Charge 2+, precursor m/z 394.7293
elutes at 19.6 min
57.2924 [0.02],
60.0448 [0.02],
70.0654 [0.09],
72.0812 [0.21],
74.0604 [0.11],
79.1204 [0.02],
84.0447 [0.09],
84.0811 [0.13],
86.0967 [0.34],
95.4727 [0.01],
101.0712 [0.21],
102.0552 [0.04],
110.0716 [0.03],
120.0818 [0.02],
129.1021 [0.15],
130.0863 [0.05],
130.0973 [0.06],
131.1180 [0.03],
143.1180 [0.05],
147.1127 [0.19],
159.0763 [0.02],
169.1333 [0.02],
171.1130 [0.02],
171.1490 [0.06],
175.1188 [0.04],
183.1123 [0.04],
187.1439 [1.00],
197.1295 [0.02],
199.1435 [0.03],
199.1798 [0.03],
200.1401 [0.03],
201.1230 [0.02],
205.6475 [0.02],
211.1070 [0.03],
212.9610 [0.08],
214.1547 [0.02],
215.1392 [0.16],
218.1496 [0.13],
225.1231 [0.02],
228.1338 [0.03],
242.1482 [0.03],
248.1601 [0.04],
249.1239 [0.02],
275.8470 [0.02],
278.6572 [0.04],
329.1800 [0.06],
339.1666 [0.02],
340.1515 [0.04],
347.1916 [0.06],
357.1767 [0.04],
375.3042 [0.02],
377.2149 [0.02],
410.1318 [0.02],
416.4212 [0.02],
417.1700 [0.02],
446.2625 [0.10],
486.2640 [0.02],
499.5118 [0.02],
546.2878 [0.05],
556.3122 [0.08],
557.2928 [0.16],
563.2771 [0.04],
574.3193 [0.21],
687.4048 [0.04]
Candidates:
1) TLQVEAK: 0.99
Mods: none | Formula: C34H61N9O12 | Calculated mass: 787.4440 Da | Matched intensity: 77% | Backbone bonds with an ion: 6 of 6 | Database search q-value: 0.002 | Precursor neutral mass: 787.444 Da | Residues whose order the peaks leave open: none
Annotated peaks: 187.14 is a2, 86.10 is Imm-L/I, 72.08 is Imm-V, 101.07 is Imm-Q, 574.32 is y5, 147.11 is y1, 215.14 is b2, 557.29 is y5-NH3, 129.10 is y1-H2O, 218.15 is y2, 84.08 is Imm-K-NH3, 74.06 is a1, 446.26 is y4, 84.04 is Imm-E-H2O, 556.31 is y5-H2O, 329.18 is y3-H2O, 347.19 is y3, 130.09 is y1-NH3, 102.06 is Imm-E, 357.18 is int. QVE, 278.66 is y5-H2O^2+, 687.40 is y6, 228.13 is int. QV, 242.15 is int. LQ, 200.14 is y2-H2O, 201.12 is y2-NH3, 197.13 is b2-H2O, 339.17 is int. QVE-H2O, 214.15 is int. LQ-CO

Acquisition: This one is from Bos taurus. The sample: strain: German Holstein; material: kidney cortex and medulla; medium: total mixed ration, 15% crude protein. Proteins were cut into peptides with trypsin. The mass spectrometer used for acquisition was Q Exactive HF.